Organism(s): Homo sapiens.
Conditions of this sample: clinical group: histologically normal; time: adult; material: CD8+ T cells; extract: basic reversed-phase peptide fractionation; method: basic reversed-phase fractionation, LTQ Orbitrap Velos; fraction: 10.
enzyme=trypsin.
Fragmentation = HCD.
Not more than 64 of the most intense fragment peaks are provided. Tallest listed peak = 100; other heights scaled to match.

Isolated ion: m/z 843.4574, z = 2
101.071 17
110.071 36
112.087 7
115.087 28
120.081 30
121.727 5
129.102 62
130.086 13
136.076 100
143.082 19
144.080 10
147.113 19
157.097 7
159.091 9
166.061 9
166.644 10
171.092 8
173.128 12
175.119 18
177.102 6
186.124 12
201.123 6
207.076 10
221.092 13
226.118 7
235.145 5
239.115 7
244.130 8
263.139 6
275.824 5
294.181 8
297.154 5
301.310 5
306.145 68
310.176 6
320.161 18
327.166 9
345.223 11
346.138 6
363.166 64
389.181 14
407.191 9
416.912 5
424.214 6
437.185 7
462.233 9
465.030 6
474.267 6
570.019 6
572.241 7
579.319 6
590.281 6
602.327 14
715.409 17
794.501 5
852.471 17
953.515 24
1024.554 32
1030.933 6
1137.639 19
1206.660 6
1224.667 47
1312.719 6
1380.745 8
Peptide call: [Carbamyl]-VYGVSLATHLQELGR [99%]
Modifications: carbamylation on the N-terminus; Calculated monoisotopic mass: 1684.8897 Da; Precursor error: +6.3 ppm; Share of listed intensity explained: 71%; Bond coverage: 13 of 14; Neutral mass: 1684.900 Da; Order not fixed by the main ion series: L13-G14
Assigned peaks:
* 101.07 = immonium Q
* 110.07 = immonium H
* 112.09 = immonium R-17
* 115.09 = a1
* 129.10 = GV-28 internal
* 136.08 = immonium Y
* 143.08 = b1
* 157.10 = GV internal
* 173.13 = SL-28 internal
* 175.12 = y1
* 201.12 = SL internal
* 221.09 = YG internal
* 226.12 = GVS-18 internal
* 239.12 = TH internal
* 244.13 = GVS internal
* 306.15 = b2
* 320.16 = YGV internal
* 345.22 = y3
* 363.17 = b3
* 407.19 = YGVS internal
* 462.23 = b4
* 474.27 = y4
* 602.33 = y5
* 715.41 = y6
* 852.47 = y7
* 953.52 = y8
* 1024.55 = y9
* 1137.64 = y10
* 1206.66 = y11-18
* 1224.67 = y11